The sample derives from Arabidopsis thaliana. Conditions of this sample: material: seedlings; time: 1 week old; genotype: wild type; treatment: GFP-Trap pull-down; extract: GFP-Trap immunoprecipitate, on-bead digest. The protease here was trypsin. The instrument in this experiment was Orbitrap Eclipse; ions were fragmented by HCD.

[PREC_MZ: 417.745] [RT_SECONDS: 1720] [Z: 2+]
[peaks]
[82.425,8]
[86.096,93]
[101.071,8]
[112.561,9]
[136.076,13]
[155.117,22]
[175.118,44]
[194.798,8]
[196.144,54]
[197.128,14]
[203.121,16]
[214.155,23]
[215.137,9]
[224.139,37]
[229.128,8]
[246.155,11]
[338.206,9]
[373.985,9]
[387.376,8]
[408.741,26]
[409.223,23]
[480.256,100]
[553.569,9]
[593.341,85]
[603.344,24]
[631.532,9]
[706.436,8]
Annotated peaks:
m/z 175.12: y1 +R
m/z 246.16: y2 +A
m/z 409.22: y3 +Y
m/z 480.26: y4 +A
m/z 593.34: y5 +I
m/z 706.44: y6 +L
m/z 229.13: y2-NH3
m/z 224.14: b2-H2O
m/z 338.21: b3-NH3
m/z 101.07: a1
m/z 214.16: a2
m/z 408.74: parent-H2O 2+
m/z 86.10: imm. L/I
m/z 136.08: imm. Y
ID: QLIAYAR
Confidence: very high, 99%
Not ruled out: none close
Mods: none
Calculated mass: 833.4759 Da
Bond coverage: 6 of 6
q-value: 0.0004
Neutral mass: 833.475 Da